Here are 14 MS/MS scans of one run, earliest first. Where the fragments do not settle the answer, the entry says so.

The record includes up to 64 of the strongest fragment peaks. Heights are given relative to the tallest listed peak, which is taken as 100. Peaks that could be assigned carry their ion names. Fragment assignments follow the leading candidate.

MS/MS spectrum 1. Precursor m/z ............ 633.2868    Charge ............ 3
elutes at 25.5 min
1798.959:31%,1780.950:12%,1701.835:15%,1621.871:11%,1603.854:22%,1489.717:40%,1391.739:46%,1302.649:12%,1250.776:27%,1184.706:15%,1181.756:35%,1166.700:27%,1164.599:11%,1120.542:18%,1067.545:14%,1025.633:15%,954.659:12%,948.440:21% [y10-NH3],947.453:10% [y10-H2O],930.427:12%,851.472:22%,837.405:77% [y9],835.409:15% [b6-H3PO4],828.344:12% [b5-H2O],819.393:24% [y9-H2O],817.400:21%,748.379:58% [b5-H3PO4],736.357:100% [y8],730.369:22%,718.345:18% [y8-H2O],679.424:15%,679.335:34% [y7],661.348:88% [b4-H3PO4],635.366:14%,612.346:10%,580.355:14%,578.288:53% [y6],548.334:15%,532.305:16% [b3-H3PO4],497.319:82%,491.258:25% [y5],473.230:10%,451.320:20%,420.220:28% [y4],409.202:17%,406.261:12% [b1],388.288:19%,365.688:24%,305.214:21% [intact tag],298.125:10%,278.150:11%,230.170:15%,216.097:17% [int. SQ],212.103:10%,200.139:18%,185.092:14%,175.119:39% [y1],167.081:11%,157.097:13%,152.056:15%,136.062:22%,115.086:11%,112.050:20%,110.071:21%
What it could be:
  (tmtpro)-TGS(ph)ESSQTGTSATSGR (very high)

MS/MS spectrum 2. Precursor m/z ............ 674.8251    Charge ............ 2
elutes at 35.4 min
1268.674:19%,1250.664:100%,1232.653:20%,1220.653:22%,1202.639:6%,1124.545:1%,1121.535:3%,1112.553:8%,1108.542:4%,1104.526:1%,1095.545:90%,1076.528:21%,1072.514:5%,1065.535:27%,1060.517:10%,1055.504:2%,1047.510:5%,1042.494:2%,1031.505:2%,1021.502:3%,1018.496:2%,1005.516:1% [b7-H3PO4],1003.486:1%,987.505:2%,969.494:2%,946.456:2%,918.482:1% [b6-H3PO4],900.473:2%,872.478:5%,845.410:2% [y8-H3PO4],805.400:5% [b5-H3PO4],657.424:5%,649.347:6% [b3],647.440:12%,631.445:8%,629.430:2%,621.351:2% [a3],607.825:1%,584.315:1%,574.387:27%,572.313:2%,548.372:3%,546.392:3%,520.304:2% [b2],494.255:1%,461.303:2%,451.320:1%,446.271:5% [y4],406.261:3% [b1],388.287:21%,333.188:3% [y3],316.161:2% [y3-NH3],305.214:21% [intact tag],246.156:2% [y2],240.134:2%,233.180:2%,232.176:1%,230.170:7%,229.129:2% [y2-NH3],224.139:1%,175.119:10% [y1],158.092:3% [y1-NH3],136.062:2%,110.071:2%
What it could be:
  (tmtpro)-TNESS(ph)LSAR (low)
  (tmtpro)-TNES(ph)SLSAR (low)
The doubt is over which residue is modified.

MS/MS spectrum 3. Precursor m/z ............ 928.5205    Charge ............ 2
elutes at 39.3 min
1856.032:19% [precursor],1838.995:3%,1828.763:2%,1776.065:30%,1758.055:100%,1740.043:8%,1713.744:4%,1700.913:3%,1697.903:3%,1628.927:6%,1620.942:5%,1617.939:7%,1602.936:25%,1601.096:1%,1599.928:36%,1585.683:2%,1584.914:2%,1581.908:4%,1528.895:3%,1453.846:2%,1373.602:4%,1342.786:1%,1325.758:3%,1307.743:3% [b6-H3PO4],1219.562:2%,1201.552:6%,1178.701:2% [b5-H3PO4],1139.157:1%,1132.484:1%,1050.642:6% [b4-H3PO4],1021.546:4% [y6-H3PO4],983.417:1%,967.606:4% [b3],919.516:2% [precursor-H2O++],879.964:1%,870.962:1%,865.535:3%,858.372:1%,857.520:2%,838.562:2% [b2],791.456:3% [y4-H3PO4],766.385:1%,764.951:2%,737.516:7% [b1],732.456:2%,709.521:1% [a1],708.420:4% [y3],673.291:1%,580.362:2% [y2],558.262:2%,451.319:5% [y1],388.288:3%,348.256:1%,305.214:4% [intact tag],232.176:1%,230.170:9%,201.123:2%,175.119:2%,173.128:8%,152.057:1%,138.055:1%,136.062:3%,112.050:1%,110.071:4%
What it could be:
  (tmtpro)-K(tmtpro)TET(ph)QEK(tmtpro) (high)

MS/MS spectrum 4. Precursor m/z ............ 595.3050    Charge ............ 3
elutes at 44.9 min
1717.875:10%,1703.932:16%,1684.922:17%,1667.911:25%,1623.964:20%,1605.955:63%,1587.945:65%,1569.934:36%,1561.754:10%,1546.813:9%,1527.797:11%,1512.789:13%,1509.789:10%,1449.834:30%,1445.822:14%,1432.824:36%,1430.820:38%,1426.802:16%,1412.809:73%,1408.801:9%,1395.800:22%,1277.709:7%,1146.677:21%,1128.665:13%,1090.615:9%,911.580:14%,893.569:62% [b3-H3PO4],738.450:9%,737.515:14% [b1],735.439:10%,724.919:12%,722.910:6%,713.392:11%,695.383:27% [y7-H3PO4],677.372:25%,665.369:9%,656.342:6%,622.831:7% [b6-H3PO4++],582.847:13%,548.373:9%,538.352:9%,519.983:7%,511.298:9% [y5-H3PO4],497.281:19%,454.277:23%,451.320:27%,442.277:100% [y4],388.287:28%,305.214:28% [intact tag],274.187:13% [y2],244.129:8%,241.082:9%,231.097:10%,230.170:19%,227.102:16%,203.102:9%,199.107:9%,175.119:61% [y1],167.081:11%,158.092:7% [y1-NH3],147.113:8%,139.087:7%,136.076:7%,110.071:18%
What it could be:
  (tmtpro)-K(tmtpro)SS(ph)PSS(ph)PAVR (moderate)
  (tmtpro)-K(tmtpro)SSPS(ph)S(ph)PAVR (very low)
  (tmtpro)-K(tmtpro)S(ph)SPSS(ph)PAVR (very low)
The doubt is over which residue is modified.

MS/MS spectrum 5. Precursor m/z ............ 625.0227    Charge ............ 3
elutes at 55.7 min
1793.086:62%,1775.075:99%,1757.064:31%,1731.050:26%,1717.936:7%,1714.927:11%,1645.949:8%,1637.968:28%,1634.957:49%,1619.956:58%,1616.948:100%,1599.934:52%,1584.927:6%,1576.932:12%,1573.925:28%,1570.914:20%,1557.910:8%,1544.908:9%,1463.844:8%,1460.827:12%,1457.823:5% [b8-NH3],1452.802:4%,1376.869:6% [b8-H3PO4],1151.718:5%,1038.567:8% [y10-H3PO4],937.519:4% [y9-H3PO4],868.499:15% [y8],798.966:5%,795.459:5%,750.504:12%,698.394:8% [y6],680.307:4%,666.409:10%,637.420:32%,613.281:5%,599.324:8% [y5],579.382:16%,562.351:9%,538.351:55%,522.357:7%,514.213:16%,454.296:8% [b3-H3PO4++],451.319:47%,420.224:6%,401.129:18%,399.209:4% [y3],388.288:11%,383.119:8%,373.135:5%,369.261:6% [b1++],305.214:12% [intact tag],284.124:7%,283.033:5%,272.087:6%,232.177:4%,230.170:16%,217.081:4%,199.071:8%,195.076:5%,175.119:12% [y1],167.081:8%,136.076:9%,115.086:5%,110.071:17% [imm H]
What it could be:
  (tmtpro)-K(tmtpro)TS(ph)GLVSLHSR (high)

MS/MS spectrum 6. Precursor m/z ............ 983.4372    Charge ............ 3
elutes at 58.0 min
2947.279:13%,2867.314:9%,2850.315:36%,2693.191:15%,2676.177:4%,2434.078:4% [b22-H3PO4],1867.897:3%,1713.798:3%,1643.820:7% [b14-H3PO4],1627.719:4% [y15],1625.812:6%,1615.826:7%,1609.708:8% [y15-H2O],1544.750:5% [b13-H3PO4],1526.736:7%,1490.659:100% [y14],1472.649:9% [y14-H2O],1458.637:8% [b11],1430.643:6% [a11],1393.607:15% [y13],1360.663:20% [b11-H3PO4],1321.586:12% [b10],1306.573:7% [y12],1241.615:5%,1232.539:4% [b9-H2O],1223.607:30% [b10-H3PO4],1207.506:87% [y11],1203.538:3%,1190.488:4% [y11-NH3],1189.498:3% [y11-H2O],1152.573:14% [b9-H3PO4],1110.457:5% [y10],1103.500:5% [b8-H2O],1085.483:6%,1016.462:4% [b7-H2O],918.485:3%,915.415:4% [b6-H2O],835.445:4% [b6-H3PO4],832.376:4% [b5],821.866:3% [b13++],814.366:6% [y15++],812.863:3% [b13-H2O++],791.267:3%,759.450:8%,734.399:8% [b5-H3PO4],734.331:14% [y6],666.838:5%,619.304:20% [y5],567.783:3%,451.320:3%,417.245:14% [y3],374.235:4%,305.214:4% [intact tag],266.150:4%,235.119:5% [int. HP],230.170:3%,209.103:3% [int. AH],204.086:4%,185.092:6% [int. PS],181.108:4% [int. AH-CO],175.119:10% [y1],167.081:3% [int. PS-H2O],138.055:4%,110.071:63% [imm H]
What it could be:
  (tmtpro)-S(ph)SSSVTTSEAHPSVPSSSDDSDLER (moderate)
  (tmtpro)-SSS(ph)SVTTSEAHPSVPSSSDDSDLER (very low)
  (tmtpro)-SS(ph)SSVTTSEAHPSVPSSSDDSDLER (very low)
  (tmtpro)-SSSS(ph)VTTSEAHPSVPSSSDDSDLER (very low)
The doubt is over which residue is modified.

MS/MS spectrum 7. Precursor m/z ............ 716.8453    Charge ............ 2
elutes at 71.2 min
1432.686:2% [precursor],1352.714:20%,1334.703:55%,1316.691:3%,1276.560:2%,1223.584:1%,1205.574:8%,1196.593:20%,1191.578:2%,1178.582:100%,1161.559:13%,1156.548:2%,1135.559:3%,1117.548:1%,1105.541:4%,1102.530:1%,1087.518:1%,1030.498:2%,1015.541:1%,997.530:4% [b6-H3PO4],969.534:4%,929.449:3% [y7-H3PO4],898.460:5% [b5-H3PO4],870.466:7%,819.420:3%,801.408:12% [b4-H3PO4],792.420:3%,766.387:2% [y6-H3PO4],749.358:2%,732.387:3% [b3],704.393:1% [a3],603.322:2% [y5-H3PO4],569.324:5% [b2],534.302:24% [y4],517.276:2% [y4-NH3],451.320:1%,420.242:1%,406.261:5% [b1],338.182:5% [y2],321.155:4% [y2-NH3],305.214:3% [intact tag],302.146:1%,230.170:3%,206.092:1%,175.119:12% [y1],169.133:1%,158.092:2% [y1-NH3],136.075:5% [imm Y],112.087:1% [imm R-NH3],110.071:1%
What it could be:
  (tmtpro)-TYYS(ph)PVYR (very high)

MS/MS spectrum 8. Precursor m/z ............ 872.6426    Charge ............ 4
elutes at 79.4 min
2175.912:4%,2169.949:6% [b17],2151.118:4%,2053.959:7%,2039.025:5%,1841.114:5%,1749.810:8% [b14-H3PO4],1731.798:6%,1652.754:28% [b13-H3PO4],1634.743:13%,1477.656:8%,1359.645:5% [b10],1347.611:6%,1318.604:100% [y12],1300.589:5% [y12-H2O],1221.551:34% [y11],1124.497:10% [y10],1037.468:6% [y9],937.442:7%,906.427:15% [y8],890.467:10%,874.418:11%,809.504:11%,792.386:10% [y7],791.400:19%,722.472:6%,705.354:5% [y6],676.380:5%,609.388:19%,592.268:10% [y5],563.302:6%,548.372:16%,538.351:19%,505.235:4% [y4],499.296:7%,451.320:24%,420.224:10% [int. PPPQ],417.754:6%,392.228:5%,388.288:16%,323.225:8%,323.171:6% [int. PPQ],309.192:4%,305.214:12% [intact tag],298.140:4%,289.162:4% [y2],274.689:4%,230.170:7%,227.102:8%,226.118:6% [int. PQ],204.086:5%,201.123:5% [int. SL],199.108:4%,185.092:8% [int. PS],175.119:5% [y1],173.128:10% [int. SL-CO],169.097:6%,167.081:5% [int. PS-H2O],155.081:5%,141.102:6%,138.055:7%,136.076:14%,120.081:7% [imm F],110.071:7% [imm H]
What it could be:
  (tmtpro)-SLTEMSSDFGHSS(ph)PPPQPPSMNSLSSENR (moderate)
  (tmtpro)-SLTEMSSDFGHS(ph)SPPPQPPSMNSLSSENR (very low)
The doubt is over which residue is modified.

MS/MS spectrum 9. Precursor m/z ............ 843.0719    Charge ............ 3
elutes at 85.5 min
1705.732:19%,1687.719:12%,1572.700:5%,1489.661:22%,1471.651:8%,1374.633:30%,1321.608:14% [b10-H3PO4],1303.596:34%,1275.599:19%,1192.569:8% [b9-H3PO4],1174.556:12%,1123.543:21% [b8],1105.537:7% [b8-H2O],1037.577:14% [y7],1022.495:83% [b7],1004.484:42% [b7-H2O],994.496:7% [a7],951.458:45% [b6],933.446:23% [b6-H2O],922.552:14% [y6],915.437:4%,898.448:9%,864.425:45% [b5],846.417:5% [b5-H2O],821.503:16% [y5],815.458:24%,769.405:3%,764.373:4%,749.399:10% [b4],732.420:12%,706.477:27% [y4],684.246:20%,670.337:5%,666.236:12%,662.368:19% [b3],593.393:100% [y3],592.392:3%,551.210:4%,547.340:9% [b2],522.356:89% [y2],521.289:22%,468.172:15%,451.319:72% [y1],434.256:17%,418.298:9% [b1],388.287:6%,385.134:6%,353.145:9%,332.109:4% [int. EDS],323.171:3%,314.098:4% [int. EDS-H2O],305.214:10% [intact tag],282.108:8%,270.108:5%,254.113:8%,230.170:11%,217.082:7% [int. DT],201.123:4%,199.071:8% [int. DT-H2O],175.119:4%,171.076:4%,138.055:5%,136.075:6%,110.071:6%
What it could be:
  (tmtpro)-LEDSDSATS(ph)EADTDIAAK(tmtpro) (very high)

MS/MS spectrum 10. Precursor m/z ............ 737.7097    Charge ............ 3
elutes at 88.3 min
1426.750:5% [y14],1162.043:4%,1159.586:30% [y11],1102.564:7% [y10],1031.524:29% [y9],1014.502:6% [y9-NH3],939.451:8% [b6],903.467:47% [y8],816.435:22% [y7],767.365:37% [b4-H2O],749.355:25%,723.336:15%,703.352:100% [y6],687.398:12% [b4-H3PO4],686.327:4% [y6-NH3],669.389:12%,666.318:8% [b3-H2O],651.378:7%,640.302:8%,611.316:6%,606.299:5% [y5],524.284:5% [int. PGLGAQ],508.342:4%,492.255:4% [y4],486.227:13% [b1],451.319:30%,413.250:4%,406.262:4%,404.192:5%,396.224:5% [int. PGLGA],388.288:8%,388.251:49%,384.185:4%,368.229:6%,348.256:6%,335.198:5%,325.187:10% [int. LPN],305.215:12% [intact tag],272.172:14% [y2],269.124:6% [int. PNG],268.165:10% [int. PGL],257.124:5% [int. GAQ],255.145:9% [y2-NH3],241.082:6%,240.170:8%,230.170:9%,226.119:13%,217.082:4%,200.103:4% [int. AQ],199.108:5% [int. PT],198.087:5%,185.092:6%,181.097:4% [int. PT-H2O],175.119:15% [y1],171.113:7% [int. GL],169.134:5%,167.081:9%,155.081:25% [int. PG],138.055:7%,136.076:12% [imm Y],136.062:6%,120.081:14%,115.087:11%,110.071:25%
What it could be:
  (tmtpro)-T(ph)PTTPGLGAQSLPNGYPR (very high)

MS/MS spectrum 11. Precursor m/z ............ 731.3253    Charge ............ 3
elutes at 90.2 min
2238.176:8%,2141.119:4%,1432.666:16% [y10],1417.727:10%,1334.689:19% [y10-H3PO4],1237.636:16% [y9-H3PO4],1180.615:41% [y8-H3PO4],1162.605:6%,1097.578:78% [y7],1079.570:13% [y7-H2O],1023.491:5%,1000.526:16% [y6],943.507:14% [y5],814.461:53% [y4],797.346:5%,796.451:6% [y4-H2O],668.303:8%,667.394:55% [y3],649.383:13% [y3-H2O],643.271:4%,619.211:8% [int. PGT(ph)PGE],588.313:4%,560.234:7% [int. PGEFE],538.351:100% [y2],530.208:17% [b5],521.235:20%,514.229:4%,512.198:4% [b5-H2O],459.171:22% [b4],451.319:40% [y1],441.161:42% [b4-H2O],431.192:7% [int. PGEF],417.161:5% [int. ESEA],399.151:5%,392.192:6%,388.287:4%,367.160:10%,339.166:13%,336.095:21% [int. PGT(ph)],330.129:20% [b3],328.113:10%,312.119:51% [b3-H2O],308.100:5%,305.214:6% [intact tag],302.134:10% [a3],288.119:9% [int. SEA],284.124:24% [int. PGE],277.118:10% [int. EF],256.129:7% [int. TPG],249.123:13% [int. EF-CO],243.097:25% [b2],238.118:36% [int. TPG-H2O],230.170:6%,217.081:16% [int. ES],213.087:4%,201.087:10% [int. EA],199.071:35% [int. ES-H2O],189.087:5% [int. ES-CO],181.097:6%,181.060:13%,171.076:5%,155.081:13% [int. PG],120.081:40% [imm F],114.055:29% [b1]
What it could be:
  (ac)-AESEAETPGT(ph)PGEFESK(tmtpro) (high)
  (ac)-AESEAET(ph)PGTPGEFESK(tmtpro) (very low)
The doubt is over which residue is modified.

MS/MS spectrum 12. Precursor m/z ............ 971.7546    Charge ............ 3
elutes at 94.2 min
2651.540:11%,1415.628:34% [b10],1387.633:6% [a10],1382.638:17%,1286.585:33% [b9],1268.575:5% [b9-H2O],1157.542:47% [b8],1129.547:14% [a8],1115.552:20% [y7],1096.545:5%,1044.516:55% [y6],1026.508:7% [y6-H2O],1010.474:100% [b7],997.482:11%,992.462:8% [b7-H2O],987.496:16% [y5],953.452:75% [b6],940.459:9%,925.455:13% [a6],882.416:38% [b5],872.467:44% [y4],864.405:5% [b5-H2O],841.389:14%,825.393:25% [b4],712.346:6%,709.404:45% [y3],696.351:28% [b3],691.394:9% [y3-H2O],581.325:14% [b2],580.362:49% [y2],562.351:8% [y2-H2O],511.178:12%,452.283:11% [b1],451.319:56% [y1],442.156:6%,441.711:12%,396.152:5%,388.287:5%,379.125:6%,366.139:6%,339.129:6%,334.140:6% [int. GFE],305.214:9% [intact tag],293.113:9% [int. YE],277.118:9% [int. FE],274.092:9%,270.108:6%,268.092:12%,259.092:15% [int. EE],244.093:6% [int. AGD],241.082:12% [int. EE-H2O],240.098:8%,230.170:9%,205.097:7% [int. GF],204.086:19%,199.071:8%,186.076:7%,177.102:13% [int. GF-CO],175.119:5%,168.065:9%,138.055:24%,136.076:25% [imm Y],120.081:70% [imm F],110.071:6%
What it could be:
  (tmtpro)-FEDEGAGFEESS(ph)EAGDYEEK(tmtpro) (low)
  (tmtpro)-FEDEGAGFEES(ph)SEAGDYEEK(tmtpro) (low)
The doubt is over which residue is modified.

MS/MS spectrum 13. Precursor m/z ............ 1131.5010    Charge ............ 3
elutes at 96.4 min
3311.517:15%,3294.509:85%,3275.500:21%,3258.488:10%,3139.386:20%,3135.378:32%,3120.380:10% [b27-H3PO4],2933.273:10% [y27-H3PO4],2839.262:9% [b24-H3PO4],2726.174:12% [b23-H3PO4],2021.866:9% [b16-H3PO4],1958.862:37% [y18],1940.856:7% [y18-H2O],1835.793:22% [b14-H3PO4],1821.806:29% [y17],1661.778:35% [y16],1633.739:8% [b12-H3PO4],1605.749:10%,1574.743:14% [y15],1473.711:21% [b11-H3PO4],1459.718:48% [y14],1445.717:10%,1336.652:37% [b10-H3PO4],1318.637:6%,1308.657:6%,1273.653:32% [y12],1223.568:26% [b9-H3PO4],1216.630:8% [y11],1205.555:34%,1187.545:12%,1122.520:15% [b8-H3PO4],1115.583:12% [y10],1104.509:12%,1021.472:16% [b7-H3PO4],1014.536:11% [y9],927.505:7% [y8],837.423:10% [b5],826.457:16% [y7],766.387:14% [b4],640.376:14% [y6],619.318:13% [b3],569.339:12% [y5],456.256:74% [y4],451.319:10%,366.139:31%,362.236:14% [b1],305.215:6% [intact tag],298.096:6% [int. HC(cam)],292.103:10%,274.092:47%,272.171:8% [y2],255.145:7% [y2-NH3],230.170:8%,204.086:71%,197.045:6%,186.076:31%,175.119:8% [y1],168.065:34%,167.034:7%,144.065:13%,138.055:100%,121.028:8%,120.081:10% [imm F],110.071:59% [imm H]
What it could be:
  (tmtpro)-GPC(cam)FAS(ph)DTTLHC(cam)SDGEGTTSTWAIPSPR (high)

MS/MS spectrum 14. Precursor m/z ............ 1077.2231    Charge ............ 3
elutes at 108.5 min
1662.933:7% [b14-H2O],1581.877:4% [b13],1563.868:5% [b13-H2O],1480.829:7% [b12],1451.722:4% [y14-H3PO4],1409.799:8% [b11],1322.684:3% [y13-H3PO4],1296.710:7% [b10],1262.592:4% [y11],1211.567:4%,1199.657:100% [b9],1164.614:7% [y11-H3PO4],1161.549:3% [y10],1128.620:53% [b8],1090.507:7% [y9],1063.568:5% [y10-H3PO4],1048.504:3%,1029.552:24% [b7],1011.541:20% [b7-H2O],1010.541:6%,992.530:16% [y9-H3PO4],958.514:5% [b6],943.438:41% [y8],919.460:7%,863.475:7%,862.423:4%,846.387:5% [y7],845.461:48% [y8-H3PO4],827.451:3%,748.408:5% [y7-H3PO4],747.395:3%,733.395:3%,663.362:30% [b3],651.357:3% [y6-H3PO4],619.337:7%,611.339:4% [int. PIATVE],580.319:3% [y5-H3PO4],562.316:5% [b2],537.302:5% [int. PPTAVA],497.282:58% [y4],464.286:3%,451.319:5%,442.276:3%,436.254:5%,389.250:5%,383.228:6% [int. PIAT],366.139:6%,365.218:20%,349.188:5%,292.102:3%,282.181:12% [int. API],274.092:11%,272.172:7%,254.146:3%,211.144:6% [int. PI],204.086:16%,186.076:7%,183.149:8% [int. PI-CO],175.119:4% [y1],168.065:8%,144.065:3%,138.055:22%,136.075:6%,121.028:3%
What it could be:
  (tmtpro)-QETPPTAVAPIATVESATAFPPAT(ph)PPQR (very high)

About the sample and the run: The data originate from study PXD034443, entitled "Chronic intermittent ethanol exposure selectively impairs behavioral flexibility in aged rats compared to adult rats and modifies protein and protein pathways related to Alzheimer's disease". Source organism: Rattus norvegicus. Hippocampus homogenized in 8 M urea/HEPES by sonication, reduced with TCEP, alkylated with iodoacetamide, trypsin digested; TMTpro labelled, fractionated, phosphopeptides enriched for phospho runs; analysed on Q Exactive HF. Sample details: material: hippocampus; time: young adult (8 weeks old at start); extract: phosphopeptide enrichment; tmt mix: ethanol gavage and water gavage rats; fraction: 3. Enzymatic digestion was performed using trypsin. Spectrometer: Q Exactive HF.